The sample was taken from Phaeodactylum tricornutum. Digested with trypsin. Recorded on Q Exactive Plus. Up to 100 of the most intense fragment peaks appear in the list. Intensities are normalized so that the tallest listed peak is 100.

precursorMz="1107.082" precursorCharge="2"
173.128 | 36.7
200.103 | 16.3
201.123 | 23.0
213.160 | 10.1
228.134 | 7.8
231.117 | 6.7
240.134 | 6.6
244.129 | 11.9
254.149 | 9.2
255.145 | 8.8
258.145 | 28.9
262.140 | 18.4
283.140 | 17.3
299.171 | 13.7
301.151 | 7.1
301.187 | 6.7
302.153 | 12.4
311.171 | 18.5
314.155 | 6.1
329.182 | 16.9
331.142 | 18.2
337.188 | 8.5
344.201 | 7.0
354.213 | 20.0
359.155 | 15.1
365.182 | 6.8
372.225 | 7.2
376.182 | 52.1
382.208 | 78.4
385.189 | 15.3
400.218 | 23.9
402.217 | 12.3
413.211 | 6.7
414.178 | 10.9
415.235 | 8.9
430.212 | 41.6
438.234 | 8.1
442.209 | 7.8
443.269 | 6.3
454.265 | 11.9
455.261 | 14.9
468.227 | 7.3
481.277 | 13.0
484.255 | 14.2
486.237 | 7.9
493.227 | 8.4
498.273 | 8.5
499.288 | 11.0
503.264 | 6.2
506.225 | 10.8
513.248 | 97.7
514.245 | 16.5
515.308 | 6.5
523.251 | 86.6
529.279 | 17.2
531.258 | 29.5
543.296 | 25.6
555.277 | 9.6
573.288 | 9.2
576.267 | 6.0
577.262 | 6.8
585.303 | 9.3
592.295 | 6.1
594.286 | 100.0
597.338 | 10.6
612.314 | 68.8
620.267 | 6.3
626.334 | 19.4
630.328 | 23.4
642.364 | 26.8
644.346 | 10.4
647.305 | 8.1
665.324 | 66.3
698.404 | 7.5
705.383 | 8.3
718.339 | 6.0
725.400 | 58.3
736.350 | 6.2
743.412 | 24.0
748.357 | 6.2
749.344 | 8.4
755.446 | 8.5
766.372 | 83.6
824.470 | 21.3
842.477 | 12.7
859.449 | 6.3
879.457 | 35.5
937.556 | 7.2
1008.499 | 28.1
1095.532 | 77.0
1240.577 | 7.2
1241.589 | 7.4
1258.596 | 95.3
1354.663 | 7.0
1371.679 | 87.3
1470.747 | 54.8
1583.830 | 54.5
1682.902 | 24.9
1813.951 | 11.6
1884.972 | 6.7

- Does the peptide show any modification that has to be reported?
  The answer is no.

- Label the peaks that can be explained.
  262.140: y(2), 376.182: y(3), 523.251: y(4), 594.286: y(5), 665.324: y(6), 766.372: y(7), 879.457: y(8), 1008.499: y(9), 1095.532: y(10), 1258.596: y(11), 1371.679: y(12), 1470.747: y(13), 1583.830: y(14), 1682.902: y(15), 1813.951: y(16), 1884.972: y(17), 201.123: b(2), 258.145: b(3), 329.182: b(4), 400.218: b(5), 531.258: b(6), 630.328: b(7), 743.412: b(8), 842.477: b(9), 244.129: y(2)-H2O, 359.155: y(3)-NH3, 506.225: y(4)-NH3, 577.262: y(5)-NH3, 748.357: y(7)-H2O, 749.344: y(7)-NH3, 1240.577: y(11)-H2O, 1354.663: y(12)-NH3, 240.134: b(3)-H2O, 311.171: b(4)-H2O, 382.208: b(5)-H2O, 513.248: b(6)-H2O, 612.314: b(7)-H2O, 725.400: b(8)-H2O, 824.470: b(9)-H2O, 937.556: b(10)-H2O, 173.128: a(2), 301.187: a(4), 372.225: a(5), 503.264: a(6), 200.103: int(GAA), 213.160: int(VL), 228.134: int(VGA), 231.117: int(MV), 299.171: int(VGAA), 302.153: int(AMV), 331.142: int(GAAM), 344.201: int(MVL), 415.235: int(AMVL), 443.269: int(MVLV), 493.227: int(LYSE), 1241.589: y(11)-H2O isotope

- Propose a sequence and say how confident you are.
  TVGAAMVLVLYSEITAAFNDK
Confidence: 99%

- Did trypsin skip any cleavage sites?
  Zero missed sites.